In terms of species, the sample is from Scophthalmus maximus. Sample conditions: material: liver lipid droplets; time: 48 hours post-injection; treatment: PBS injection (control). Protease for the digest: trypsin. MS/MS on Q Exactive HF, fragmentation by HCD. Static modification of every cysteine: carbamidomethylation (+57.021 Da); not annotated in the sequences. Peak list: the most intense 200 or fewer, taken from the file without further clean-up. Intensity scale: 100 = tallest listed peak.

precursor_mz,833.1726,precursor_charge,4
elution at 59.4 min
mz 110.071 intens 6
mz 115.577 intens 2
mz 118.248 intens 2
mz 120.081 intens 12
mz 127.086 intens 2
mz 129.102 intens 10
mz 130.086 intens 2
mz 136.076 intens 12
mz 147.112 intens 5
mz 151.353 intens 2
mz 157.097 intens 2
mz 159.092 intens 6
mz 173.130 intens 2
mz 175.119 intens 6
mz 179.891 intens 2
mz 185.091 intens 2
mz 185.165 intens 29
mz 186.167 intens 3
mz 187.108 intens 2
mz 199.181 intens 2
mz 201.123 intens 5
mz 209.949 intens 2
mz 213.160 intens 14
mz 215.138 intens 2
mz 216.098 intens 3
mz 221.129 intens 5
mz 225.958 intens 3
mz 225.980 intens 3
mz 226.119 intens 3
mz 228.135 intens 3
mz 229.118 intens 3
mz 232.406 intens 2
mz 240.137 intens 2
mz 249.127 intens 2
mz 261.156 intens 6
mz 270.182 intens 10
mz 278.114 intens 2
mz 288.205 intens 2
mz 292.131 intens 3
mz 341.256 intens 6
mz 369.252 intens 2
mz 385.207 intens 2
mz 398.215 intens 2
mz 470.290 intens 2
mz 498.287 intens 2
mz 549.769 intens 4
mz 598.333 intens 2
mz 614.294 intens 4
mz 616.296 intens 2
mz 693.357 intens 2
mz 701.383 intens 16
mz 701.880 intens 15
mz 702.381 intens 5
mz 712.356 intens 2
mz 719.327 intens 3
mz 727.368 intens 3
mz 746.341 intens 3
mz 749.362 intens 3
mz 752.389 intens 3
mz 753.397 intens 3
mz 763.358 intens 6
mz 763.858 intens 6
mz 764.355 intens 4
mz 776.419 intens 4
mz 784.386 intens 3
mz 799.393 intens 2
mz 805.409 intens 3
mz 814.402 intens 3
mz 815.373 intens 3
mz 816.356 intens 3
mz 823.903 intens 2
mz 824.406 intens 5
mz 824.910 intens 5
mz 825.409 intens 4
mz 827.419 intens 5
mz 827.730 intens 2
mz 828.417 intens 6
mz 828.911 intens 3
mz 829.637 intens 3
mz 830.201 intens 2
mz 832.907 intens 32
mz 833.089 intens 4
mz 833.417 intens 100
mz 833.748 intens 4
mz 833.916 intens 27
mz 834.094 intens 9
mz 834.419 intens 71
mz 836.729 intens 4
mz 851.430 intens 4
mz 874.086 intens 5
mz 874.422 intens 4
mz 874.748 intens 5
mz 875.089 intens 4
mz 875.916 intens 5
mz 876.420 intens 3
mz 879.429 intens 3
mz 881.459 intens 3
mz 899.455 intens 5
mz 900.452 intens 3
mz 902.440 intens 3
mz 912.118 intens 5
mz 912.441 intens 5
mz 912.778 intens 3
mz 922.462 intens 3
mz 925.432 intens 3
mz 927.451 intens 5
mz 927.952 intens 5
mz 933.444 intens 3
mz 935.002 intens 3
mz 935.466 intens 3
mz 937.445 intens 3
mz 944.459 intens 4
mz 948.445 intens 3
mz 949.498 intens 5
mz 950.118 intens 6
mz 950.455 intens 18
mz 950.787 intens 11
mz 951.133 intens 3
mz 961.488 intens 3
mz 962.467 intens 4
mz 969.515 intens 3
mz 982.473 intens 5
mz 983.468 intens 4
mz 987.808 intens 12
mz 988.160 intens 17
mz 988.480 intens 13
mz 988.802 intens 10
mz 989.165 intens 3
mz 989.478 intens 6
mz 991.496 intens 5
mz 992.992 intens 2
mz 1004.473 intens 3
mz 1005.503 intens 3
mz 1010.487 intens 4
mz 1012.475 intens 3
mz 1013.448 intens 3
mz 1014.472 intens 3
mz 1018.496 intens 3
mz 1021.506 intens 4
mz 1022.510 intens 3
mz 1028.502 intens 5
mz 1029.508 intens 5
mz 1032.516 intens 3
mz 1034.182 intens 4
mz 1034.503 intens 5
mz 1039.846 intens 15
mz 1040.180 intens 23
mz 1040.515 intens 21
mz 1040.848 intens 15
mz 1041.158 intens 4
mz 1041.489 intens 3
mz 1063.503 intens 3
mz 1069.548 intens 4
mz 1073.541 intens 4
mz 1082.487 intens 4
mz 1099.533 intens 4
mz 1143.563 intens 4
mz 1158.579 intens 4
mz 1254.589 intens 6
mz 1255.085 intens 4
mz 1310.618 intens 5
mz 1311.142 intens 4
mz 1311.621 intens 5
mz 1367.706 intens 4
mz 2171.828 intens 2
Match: LVGVLDILDEENRLPQPSDQHFTDTVHNK
Match probability: 0.90
Modified residues: none
Monoisotopic mass: 3328.6688 Da
Precursor mass error: -2.2 ppm
Bonds covered: 15 of 28
Measured neutral mass: 3328.661 Da
Residues the ladder does not order: L1-V2, D6-I7, L8-N12, R13-L14, P15-Q16, P17-Q20, T23-D24, T25-V26
Fragment annotation:
110.071  H immonium
120.081  F immonium
129.102  y(1)-H2O
130.086  y(1)-NH3
147.112  y(1)
185.165  a(2)
186.167  a(2) isotope
213.160  b(2)
261.156  y(2)
270.182  b(3)
341.256  a(4)
369.252  b(4)
385.207  internal GVLD
398.215  y(3)
549.769  y(9)²⁺
598.333  y(5)
763.358  y(13)²⁺
763.858  y(13)²⁺ isotope
764.355  y(13)²⁺ 2nd isotope
814.402  y(7)
874.086  y(22)³⁺
874.422  y(22)³⁺ isotope
874.748  y(22)³⁺ 2nd isotope
875.089  y(22)³⁺ 3rd isotope
875.916  y(15)²⁺
876.420  y(15)²⁺ isotope
944.459  y(8)-NH3
950.118  y(24)³⁺
961.488  y(8)
987.808  y(25)³⁺
1010.487  y(17)²⁺
1039.846  y(27)³⁺
1040.180  y(27)³⁺ isotope
1040.515  y(27)³⁺ 2nd isotope
1040.848  y(27)³⁺ 3rd isotope
1310.618  y(22)²⁺